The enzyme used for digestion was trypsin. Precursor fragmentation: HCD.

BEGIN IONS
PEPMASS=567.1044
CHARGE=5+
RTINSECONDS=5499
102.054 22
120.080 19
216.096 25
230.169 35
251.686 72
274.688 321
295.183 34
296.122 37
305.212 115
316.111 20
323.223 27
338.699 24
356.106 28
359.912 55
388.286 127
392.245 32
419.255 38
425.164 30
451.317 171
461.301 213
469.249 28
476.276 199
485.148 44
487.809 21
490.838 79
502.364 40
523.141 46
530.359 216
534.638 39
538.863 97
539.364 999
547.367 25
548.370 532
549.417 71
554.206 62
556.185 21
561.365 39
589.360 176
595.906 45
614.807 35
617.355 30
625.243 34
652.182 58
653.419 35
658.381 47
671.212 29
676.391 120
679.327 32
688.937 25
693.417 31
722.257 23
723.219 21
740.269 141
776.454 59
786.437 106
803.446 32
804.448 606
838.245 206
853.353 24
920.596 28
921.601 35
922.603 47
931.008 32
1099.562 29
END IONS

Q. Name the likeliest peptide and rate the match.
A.
* [TMTpro]-NGLSQPS[Phospho]EEEADIPK[TMTpro]PK[TMTpro]: 0.99

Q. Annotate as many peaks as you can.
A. 539.364 y_4++, 804.448 b_5+, 548.370 y_2+, 274.688 y_2++, 530.359 y_2-H2O+, 476.276 b_2+, 589.360 b_3+, 451.317 y_1+, 676.391 b_4+, 305.212 cleaved tag, 786.437 b_5-H2O+, 490.838 y_3++, 776.454 a_5+, 652.182 internal PS[Phospho]EEE, 359.912 y_4+++, 658.381 b_4-H2O+, 523.141 internal PS[Phospho]EE, 595.906 y_5++, 561.365 a_3+, 419.255 b_1+, 653.419 y_6++, 1099.562 b_8-H3PO4+, 688.937 y_7++, 216.096 internal SQ, 102.054 imm(E), 723.219 internal PS[Phospho]EEEA, 316.111 internal EAD

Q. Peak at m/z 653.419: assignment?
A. The peak at m/z 653.419 belongs to y_6++, i.e. the last 6 residues (DIPKPK), charge 2+.

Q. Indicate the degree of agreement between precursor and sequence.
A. Theory gives m/z 567.1060; the error is then -2.8 ppm.